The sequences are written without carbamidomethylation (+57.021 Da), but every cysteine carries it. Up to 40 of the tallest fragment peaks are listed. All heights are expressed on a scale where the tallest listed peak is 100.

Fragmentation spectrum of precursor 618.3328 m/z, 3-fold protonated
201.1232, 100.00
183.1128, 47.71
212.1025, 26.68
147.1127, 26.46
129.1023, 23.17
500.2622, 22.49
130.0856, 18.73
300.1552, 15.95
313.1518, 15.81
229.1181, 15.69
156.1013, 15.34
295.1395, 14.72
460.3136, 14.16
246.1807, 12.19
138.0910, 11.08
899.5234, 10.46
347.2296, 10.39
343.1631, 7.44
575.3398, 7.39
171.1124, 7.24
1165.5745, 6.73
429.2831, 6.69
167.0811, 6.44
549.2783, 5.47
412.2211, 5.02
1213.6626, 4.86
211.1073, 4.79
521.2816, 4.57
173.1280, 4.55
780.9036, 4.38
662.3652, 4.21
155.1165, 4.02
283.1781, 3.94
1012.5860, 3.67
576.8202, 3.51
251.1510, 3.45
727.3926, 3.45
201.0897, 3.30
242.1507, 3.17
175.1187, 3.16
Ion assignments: 129.1023 y1-H2O | 130.0856 y1-NH3 | 147.1127 y1 | 201.1232 a2 | 211.1073 b2-H2O | 212.1025 internal PN | 229.1181 b2 | 242.1507 internal QL | 246.1807 y2 | 251.1510 internal HL | 295.1395 internal PNT-H2O | 313.1518 internal PNT | 347.2296 y3 | 412.2211 internal VPNT | 460.3136 y4 | 549.2783 internal PNTVH | 575.3398 y5 | 662.3652 internal PNTVHL | 899.5234 y8-CH4SO | 1165.5745 b10 | 1213.6626 y10
Likeliest peptide: EVPNTVHLM(+15.99)QLDITVK (almost certain)
Elemental formula: C81H137N21O26S | Calculated monoisotopic mass: 1851.9764 Da | Precursor mass error: +0.1 ppm | Protein: NADH dehydrogenase [ubiquinone] 1 alpha subcomplex subunit 6 (Ndufa6, Q9CQZ5) | Protein positions: 45-60 | Neutral mass: 1851.977 Da

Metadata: Organism: Mus musculus. Sample conditions: material: heart mitochondria; extract: digitonin, BN-PAGE gel slices. Protease: trypsin. Instrument used: Q Exactive. Fragment peaks have been charge-reduced to 1+ wherever their charge could be determined.